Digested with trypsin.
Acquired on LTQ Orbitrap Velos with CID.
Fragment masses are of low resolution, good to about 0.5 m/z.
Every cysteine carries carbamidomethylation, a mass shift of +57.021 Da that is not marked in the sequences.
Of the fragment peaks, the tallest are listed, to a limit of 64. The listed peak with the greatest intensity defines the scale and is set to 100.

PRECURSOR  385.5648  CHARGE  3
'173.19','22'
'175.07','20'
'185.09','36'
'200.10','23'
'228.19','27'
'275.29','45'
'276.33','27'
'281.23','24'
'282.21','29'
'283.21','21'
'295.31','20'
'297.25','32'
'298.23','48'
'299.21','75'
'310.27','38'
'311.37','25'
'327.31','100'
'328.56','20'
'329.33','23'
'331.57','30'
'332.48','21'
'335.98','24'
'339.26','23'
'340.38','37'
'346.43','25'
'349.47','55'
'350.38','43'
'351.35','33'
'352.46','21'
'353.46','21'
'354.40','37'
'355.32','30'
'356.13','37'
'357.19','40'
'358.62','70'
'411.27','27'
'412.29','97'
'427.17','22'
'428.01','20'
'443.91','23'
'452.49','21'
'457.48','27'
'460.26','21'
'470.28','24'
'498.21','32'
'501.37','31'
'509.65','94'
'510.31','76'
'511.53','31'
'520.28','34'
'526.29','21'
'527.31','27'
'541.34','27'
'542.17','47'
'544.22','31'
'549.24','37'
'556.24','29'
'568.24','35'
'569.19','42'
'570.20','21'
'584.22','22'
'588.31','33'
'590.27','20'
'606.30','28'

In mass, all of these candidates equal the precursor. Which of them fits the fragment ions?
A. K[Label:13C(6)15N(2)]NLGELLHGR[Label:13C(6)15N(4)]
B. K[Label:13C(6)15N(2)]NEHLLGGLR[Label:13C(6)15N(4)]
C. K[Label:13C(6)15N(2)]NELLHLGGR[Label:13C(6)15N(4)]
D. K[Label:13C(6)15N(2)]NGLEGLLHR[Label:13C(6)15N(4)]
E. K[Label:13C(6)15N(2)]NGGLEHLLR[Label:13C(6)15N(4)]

Result: C, K[Label:13C(6)15N(2)]NELLHLGGR[Label:13C(6)15N(4)]. The counts of b and y ions that match are 6 for A, 6 for B, 10 for C, 4 for D and 6 for E.

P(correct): 99%
Assigned peaks: 185.09 -> y1, 275.29 -> y5^2+, 299.21 -> y3, 331.57 -> y6^2+, 412.29 -> y4, 457.48 -> b8^2+, 509.65 -> y9^2+, 549.24 -> y5, 606.30 -> b5